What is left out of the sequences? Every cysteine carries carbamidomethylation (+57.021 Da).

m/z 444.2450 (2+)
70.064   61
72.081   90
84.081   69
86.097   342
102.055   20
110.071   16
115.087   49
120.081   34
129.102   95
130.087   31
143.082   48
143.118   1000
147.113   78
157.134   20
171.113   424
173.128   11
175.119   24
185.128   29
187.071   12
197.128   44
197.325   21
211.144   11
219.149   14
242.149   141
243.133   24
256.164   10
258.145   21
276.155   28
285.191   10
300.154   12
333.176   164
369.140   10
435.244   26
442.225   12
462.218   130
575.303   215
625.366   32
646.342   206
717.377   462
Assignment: GLAALEGEK
How sure: 0.99
Modified residues: none
Precursor error: -0.6 ppm
Share of listed intensity explained: 90%
Species: Sordaria macrospora
Residues whose order the peaks leave open: G1-L2
Explained peaks:
m/z 84.081: immonium K-NH3
m/z 86.097: immonium L/I
m/z 102.055: immonium E
m/z 115.087: internal-AA-CO
m/z 129.102: y1-H2O
m/z 130.087: y1-NH3
m/z 143.082: internal-AA
m/z 143.118: a2
m/z 147.113: y1
m/z 157.134: internal-LA-CO
m/z 171.113: b2
m/z 185.128: internal-LA
m/z 187.071: internal-EG
m/z 242.149: b3
m/z 243.133: internal-LE
m/z 256.164: internal-LAA
m/z 258.145: y2-H2O
m/z 276.155: y2
m/z 300.154: internal-LEG
m/z 333.176: y3
m/z 435.244: precursor-H2O++
m/z 462.218: y4
m/z 575.303: y5
m/z 646.342: y6
m/z 717.377: y7

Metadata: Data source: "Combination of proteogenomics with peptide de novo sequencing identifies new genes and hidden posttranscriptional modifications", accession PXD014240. Sample origin: Sordaria macrospora. Sample details: strain: R19027 (wild type); genotype: wild type; genome: PRJNA391581; material: mycelium; time: 7 days; medium: BMM liquid medium; method: trypsin digestion, pH 8. The digestion used trypsin.